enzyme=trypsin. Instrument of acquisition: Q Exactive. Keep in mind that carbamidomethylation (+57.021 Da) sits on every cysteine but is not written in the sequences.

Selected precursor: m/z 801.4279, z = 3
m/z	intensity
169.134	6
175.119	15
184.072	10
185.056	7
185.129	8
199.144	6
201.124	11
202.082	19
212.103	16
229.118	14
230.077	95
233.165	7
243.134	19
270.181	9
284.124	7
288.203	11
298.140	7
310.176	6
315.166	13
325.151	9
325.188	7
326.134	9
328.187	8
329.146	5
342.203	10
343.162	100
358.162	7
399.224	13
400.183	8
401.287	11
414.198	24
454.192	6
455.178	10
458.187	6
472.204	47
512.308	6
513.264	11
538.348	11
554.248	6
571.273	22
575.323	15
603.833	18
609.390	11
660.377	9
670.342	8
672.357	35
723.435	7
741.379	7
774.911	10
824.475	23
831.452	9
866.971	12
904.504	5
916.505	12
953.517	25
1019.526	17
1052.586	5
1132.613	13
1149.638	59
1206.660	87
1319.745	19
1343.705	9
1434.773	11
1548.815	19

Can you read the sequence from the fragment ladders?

Neutral precursor mass: 2401.262 Da, from m/z 801.4279 at charge 3+.

y series read C-terminus first; origin at water plus a proton (19.018):
y1 175.119: +156.101 = R
y2 288.203: +113.084 = L/I
y3 401.287: +113.084 = L/I
y4 538.348: +137.061 = H
y5 609.390: +71.042 = A
y7 824.475: +215.085 = maybe N + T, or Q + S; order not shown
y8 953.517: +129.042 = E
y9 1052.586: +99.069 = V
y10 1149.638: +97.052 = P
y11 1206.660: +57.022 = G
y12 1319.745: +113.085 = L/I
y13 1434.773: +115.028 = D
y14 1548.815: +114.042 = N
Delta (MH+ - last y): 853.45 = a gap that this step does not resolve

b ions: N-terminus first, starting mass one proton (1.007):
b2 230.077: +229.070 = maybe D + N; order not shown
b3 343.162: +113.085 = L/I
b4 472.204: +129.042 = E
b5 571.273: +99.069 = V
b6 670.342: +99.069 = V
b7 741.379: +71.037 = A

Between the cleavages of b 741.379 and y 1548.815, by the precursor mass: 113.08 = L/I

That gives <229.070>LEVVALNDLGPVE<215.085>AHLLR; these steps do not settle the rest. Each L may be isoleucine.

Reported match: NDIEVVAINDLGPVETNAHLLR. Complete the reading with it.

ND accounts for the 229.070 gap (calc. 229.070).
TN accounts for the 215.085 gap (calc. 215.091).
Its calculated mass is 2401.260 Da, and the precursor gives 2401.262.

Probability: 0.99
Ion assignments: 175.119 (y1); 185.129 (internal-AI); 199.144 (internal-VV); 201.124 (internal-DI-CO); 202.082 (a2); 229.118 (internal-DI); 230.077 (b2); 243.134 (internal-IE); 270.181 (internal-VVA); 288.203 (y2); 310.176 (internal-EVV-H2O); 315.166 (a3); 325.151 (b3-H2O); 326.134 (b3-NH3); 328.187 (internal-EVV); 342.203 (internal-IEV); 343.162 (b3); 358.162 (internal-DIE); 399.224 (internal-EVVA); 400.183 (internal-NDLG); 401.287 (y3); 414.198 (internal-AIND); 454.192 (b4-H2O); 455.178 (b4-NH3); 472.204 (b4); 538.348 (y4); 554.248 (b5-NH3); 571.273 (b5); 575.323 (y10++); 603.833 (y11++); 609.390 (y5); 660.377 (y12++); 670.342 (b6); 741.379 (b7); 774.911 (y14++); 824.475 (y7); 831.452 (y15++); 866.971 (y16++); 916.505 (y17++); 953.517 (y8); 1052.586 (y9); 1132.613 (y10-NH3); 1149.638 (y10); 1206.660 (y11); 1319.745 (y12); 1434.773 (y13); 1548.815 (y14)